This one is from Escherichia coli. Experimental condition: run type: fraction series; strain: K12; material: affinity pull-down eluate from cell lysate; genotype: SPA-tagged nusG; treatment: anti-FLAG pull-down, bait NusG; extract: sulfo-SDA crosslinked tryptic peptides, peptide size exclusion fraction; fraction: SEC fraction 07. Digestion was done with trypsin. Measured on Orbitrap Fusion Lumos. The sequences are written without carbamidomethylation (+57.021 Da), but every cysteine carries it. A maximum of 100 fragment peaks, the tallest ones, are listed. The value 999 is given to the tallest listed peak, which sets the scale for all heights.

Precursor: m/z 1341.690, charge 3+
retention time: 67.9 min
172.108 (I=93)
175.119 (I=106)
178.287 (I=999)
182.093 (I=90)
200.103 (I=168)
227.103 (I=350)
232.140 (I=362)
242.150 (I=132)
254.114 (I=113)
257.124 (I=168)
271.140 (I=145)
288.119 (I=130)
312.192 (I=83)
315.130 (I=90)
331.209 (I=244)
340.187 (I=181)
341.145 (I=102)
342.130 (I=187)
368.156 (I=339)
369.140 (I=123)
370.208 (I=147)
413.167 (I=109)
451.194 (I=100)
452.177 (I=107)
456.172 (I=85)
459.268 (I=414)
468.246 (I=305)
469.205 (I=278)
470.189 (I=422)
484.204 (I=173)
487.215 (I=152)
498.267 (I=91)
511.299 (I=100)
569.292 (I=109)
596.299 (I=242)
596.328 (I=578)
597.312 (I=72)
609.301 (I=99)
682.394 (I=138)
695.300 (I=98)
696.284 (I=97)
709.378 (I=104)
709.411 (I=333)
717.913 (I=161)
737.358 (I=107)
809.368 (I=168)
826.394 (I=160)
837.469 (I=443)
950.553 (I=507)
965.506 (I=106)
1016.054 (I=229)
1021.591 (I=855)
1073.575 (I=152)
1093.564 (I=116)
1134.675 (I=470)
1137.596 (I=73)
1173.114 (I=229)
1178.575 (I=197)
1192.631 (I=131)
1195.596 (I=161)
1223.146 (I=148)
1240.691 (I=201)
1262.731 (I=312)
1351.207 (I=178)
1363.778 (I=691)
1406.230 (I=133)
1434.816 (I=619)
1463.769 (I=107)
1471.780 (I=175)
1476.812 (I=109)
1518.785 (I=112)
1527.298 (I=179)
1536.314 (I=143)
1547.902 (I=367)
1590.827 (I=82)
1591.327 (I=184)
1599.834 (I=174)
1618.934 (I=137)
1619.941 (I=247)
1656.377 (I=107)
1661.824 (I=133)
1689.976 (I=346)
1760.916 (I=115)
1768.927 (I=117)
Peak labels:
175.119 → y1
232.140 → y2
331.209 → y3
459.268 → y4
596.328 → y5
709.411 → y6
837.469 → y7
950.553 → y8
1021.591 → y9
511.299 → y9++
1134.675 → y10
1262.731 → y11
1363.778 → y12
682.394 → y12++
1434.816 → y13
717.913 → y13++
1547.902 → y14
1618.934 → y15
1689.976 → y16
1016.054 → y19++
1137.596 → y21++
1173.114 → y22++
1768.927 → y32++
200.103 → b2
271.140 → b3
487.215 → b5
826.394 → b8
1195.596 → b11
1406.230 → y26-NH3++
1590.827 → y29-NH3++
182.093 → b2-H2O
254.114 → b3-NH3
368.156 → b4-H2O
369.140 → b4-NH3
469.205 → b5-H2O
470.189 → b5-NH3
695.300 → b7-H2O
696.284 → b7-NH3
809.368 → b8-NH3
1178.575 → b11-NH3
1661.824 → b15-NH3
172.108 → a2
227.103 → internal-PE
242.150 → internal-IQ
257.124 → internal-QQ
288.119 → internal-ADT
315.130 → internal-AEN
340.187 → internal-PEI
341.145 → internal-ENP
342.130 → internal-PED
370.208 → internal-IQQ
413.167 → internal-PEDA
456.172 → internal-NPED
468.246 → internal-PEIQ
484.204 → internal-PEDAA
498.267 → internal-QQLQ
1591.327 → y29-NH3++ iso1
1619.941 → y15 iso1
Possible peptides:
1) QAADTPEIQQLQQQVAENPEDAALATQLALQLHQVGR: confident, 99%
Modifications: none | Formula: C171H280N52O60 | Calculated mass: 4022.0457 Da | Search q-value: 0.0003 | Protein's organism: Escherichia coli | Precursor neutral mass: 4022.048 Da | Order not fixed by the main ion series: Q1-A2, D4-T5, P6-I8, Q9-L11, Q12-V15, E17-N18, P19-D21